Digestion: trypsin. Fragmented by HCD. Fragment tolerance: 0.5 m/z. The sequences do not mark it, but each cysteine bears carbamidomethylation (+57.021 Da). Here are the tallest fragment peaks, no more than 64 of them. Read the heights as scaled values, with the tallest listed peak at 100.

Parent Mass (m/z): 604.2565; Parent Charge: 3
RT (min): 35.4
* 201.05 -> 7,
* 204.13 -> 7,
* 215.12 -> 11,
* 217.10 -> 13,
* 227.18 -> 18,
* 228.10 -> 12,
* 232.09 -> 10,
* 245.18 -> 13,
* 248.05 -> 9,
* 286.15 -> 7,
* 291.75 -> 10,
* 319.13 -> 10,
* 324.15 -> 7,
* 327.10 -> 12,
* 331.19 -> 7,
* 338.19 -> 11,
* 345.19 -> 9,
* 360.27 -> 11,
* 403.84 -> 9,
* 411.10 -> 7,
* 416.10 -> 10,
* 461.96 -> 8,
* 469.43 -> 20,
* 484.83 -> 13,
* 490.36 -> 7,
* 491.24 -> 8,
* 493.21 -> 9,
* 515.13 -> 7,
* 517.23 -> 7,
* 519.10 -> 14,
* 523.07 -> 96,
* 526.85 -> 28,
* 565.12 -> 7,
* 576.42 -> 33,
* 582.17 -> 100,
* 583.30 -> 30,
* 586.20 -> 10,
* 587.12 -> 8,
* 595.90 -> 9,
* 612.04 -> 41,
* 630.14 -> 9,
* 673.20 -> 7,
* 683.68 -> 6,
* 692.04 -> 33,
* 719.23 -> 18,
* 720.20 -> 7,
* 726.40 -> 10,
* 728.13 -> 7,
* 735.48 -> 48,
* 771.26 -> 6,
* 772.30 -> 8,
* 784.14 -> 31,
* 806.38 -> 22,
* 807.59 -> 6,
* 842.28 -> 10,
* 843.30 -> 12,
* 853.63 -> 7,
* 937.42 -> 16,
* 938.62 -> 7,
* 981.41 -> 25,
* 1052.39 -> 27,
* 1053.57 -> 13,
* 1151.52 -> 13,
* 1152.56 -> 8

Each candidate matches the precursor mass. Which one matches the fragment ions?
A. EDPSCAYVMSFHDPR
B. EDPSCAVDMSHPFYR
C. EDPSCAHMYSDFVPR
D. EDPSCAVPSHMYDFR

Candidate B. How many b and y ions match? 8 for A, 19 for B, 9 for C and 9 for D.

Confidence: 0.99
Assignments: 217.10 is a2; 245.18 is b2; 291.75 is y4^2; 324.15 is b3-18; 338.19 is y2; 360.27 is y5^2; 403.84 is y6^2; 411.10 is b4-18; 469.43 is y7^2; 523.07 is y13^3; 526.85 is y8^2; 576.42 is y9^2; 582.17 is y4; 583.30 is y4 13C; 612.04 is y10^2; 692.04 is y11^2; 719.23 is y5; 720.20 is y5 13C; 726.40 is y12-18^2; 735.48 is y12^2; 784.14 is y13^2; 806.38 is y6; 937.42 is y7; 938.62 is y7 13C; 1052.39 is y8; 1053.57 is y8 13C; 1151.52 is y9; 1152.56 is y9 13C